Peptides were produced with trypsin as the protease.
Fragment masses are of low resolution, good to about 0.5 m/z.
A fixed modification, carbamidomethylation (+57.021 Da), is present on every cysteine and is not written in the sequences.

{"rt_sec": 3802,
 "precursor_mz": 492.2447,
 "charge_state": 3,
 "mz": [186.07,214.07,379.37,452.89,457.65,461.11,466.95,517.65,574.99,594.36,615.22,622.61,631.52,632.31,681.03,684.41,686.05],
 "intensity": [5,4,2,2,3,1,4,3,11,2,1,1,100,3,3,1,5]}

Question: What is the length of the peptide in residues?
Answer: 12 residues in total.

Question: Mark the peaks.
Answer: 186.07 -> a2, 214.07 -> b2, 517.65 -> y8++, 574.99 -> y9++, 594.36 -> y5, 631.52 -> y10++, 681.03 -> y11++

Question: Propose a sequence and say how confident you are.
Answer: NVLDEFYGDFKK - 99%

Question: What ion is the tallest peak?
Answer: The ion y10++ accounts for m/z 631.52: the last 10 residues (LDEFYGDFKK), charge 2+.

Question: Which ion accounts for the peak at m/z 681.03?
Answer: The annotation at m/z 681.03 is y11++, which stands for the last 11 residues (VLDEFYGDFKK), charge 2+.

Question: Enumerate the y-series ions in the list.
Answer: y5, y8, y9, y10 and y11.